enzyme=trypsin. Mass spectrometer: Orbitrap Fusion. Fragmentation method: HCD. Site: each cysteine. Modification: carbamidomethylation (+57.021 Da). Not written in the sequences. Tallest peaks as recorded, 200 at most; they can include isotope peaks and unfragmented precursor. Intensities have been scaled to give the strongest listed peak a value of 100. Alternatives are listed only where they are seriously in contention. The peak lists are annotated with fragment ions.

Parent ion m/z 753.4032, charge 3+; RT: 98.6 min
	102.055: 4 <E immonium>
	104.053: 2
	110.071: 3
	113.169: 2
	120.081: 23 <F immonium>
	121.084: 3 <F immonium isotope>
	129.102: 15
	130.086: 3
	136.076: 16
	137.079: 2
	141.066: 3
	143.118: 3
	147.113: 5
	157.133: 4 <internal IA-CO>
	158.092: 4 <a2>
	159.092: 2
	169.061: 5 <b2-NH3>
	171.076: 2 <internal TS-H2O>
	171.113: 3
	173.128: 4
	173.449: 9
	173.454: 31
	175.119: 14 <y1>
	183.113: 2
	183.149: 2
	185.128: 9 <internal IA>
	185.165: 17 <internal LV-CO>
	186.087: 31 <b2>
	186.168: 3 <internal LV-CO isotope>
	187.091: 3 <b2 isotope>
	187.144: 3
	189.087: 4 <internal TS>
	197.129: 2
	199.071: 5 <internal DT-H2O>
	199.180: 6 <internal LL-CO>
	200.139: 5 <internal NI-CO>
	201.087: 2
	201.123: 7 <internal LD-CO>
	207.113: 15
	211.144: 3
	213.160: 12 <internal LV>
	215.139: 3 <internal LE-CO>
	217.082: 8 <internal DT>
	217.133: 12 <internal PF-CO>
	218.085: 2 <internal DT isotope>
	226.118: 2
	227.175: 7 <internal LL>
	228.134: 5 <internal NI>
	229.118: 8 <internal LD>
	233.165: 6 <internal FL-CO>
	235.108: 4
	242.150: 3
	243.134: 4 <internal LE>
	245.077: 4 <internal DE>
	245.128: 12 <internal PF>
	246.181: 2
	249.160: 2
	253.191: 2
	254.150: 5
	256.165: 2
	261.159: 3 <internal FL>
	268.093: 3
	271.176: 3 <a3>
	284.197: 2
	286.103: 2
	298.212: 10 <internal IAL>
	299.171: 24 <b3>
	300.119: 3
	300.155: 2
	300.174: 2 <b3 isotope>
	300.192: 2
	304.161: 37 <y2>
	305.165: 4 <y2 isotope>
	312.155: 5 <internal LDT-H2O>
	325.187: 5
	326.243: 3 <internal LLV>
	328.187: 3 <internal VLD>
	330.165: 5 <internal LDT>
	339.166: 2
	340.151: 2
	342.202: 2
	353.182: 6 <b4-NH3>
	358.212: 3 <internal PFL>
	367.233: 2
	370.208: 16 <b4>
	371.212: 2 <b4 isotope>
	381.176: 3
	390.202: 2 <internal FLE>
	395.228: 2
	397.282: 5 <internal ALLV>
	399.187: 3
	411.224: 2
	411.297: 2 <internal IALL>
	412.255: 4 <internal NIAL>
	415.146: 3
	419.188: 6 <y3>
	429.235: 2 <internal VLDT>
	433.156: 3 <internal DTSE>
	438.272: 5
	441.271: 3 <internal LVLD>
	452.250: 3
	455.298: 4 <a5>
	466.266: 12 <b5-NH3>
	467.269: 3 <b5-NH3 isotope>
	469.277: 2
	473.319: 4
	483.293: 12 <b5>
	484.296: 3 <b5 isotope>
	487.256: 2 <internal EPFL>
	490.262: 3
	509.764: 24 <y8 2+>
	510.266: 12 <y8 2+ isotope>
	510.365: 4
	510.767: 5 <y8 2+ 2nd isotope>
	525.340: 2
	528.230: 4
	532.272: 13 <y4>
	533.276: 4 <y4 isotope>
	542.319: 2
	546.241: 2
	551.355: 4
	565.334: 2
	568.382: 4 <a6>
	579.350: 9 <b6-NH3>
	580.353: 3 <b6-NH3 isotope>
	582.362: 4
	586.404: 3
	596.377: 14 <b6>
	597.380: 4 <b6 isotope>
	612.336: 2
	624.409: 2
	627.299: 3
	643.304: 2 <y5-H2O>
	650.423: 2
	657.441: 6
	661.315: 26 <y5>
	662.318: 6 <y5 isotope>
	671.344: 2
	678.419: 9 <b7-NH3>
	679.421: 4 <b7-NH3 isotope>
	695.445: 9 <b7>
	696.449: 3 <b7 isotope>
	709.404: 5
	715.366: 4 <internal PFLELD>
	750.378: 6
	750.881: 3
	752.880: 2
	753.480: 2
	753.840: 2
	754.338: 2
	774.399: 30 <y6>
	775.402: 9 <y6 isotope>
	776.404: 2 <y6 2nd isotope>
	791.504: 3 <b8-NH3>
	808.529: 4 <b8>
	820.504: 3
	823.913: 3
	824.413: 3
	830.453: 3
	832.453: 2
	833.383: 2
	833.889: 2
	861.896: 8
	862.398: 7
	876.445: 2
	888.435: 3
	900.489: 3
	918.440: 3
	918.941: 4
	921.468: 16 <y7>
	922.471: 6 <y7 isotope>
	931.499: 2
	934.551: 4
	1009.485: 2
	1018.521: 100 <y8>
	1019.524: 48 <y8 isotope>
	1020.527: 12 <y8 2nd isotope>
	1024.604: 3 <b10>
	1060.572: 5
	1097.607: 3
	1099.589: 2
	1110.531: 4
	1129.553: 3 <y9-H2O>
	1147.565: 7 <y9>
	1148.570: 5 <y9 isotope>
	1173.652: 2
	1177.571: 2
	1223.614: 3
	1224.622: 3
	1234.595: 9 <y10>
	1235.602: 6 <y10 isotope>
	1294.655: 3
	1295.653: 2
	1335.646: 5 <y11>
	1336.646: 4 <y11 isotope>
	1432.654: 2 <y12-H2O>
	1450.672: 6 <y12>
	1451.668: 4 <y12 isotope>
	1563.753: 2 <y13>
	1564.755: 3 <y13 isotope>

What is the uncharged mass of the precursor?
2257.188 Da, calculated as (m/z − 1.00728) × 3.

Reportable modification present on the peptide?
No, none to report.

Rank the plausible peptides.
  ANIALLVLDTSEPFLELDER: near certain

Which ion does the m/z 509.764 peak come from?
It is y8 2+ at m/z 509.764: the last 8 residues (PFLELDER), charge 2+.

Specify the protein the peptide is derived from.
GTPase Der (der, A0AA86E0G0, Sulfurospirillum multivorans), residues 296 to 315.

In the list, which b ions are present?
b2, b3, b4, b5, b6, b7, b8 and b10.

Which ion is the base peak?
Ion: y8. m/z: 1018.521. Corresponds to the last 8 residues (PFLELDER), charge 1+.